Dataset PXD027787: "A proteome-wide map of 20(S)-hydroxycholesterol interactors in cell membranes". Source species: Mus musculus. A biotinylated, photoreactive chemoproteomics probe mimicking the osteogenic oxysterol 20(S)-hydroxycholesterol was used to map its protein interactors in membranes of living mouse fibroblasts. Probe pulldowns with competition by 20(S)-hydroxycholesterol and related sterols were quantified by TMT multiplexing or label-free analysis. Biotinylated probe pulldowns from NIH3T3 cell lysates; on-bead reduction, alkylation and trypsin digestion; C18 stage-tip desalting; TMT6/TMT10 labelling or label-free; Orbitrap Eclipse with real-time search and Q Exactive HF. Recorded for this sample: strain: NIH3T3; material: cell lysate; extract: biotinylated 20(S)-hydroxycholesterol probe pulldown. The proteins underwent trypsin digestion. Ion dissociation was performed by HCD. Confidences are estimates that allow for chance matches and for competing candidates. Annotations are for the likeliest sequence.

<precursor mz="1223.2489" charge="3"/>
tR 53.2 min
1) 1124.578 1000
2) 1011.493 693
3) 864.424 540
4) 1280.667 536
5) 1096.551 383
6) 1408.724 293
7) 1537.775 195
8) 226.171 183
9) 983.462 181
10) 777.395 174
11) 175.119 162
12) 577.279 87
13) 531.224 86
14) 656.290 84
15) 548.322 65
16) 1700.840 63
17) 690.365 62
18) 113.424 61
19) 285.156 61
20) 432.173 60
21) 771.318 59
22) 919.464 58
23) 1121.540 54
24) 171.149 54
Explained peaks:
| m/z | ion |
|---|---|
| 175.119 | y1 +R |
| 577.279 | y4 +C[Carbamidomethyl]LE |
| 690.365 | y5 +L |
| 777.395 | y6 +S |
| 864.424 | y7 +S |
| 1011.493 | y8 +F |
| 1124.578 | y9 +L |
| 1280.667 | y11 +GV |
| 1408.724 | y12 +Q |
| 1537.775 | y13 +E |
| 1700.840 | y14 +Y |
| 983.462 | b10 |
| 1096.551 | b11 +L |
| 531.224 | b6-H2O |
| 919.464 | b10-CH4SO |
| 285.156 | int QGV |
| 656.290 | int PDDSQL |
Peptide matches:
  TGGM[Oxidation]SVTPHVLPDDSQLDTYEQGVLFSSLC[Carbamidomethyl]LER (highly likely)
Monoisotopic mass: 3666.7182 Da
Bonds covered: 13 of 32
Source protein: Presequence protease, mitochondrial (Pitrm1, Q8K411)
Residues: 643-675
Protein's organism: Mus musculus
Residues the ladder does not order: T1-V10, P12-T19, G23-V24, C30-E32